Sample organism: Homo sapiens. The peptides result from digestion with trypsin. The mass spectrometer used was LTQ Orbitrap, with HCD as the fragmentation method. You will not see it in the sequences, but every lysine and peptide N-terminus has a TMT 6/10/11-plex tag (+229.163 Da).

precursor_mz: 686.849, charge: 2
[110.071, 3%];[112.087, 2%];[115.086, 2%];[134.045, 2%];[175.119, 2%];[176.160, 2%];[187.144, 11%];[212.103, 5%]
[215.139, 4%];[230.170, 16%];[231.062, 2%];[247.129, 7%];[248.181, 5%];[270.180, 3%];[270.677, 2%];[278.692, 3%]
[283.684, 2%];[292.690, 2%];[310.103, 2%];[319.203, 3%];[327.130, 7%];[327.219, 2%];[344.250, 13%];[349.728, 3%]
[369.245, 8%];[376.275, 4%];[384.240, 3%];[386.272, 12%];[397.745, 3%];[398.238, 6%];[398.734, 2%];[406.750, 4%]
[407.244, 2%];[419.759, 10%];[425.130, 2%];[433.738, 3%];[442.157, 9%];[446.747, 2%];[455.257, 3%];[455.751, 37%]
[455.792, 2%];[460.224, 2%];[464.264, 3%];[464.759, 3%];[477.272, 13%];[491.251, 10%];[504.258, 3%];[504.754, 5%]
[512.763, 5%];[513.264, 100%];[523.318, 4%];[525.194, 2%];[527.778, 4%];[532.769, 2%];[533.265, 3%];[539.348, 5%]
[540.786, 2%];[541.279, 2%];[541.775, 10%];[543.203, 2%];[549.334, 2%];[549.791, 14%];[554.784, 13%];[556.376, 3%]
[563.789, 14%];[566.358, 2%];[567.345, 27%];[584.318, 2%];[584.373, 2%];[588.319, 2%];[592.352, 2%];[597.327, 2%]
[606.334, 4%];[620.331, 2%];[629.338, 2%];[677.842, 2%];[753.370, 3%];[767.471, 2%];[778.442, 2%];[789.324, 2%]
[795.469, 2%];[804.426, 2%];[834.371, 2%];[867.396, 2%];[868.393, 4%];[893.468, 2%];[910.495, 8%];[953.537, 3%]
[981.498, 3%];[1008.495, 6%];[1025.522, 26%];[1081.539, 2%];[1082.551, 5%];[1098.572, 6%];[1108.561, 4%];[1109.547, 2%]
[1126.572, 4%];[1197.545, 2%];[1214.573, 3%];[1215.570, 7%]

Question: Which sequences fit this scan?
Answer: RPTPNDDTLD, probability 0.99

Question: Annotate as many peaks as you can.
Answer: 112.087 (imm. R-NH3); 134.045 (y(1)); 187.144 (TL-CO internal); 212.103 (PN internal); 215.139 (TL internal); 230.170 (cleaved tag); 231.062 (DD internal); 247.129 (y(2)); 327.130 (PND internal); 386.272 (b(1)); 398.238 (b(5)++); 442.157 (PNDD internal); 446.747 (b(6)-H2O++); 455.751 (b(6)++); 504.258 (b(7)-H2O++); 504.754 (b(7)-NH3++); 513.264 (b(7)++); 543.203 (PNDDT internal); 554.784 (b(8)-H2O++); 556.376 (a(3)); 563.789 (b(8)++); 566.358 (b(3)-H2O); 567.345 (b(3)-NH3); 584.373 (b(3)); 620.331 (b(9)++); 677.842 (p-H2O++); 767.471 (a(5)); 778.442 (b(5)-NH3); 789.324 (y(7)); 795.469 (b(5)); 893.468 (b(6)-NH3); 910.495 (b(6)); 1008.495 (b(7)-NH3); 1025.522 (b(7)); 1098.572 (a(8)); 1108.561 (b(8)-H2O); 1109.547 (b(8)-NH3); 1126.572 (b(8))